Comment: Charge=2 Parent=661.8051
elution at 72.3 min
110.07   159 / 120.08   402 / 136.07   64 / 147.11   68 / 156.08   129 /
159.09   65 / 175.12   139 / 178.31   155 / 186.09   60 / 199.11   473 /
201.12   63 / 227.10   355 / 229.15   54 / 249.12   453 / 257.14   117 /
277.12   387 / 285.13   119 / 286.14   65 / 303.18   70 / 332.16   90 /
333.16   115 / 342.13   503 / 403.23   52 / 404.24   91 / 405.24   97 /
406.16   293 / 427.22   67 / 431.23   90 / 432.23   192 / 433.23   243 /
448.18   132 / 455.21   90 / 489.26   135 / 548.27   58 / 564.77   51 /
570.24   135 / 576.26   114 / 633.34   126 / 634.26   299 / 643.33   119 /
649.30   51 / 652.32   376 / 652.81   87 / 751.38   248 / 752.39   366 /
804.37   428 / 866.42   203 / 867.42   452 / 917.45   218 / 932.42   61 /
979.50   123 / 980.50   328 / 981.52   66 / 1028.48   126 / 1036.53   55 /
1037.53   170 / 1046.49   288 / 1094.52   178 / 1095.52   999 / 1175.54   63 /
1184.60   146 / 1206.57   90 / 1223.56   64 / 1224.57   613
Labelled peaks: immonium H 110.07 | immonium F 120.08 | immonium Y 136.07 | y1 156.08 | immonium W 159.09 | a2 249.12 | b2 277.12 | b3 406.16 | y3 448.18 | a5 548.27 | b5 576.26 | y4 634.26 | y6 804.37 | y7 917.45 | y8-H2O 1028.48 | y8 1046.49 | y9 1175.54
Proposed peptides: {"FEELGIWYEH": "99%"}
Modifications: none
Molecular formula: C64H83N13O18
Error: -1.7 ppm
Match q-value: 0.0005
Specificity: one end was not made by the enzyme

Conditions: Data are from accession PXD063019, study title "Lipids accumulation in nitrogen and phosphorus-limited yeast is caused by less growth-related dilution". Species listed for the study: Yarrowia lipolytica and Rhodotorula toruloides. Sample details: strain: IFO0880; material: cells; method: label-free data-dependent acquisition, Orbitrap Fusion Lumos. Protease for the digest: trypsin. Fragment ions were generated by HCD.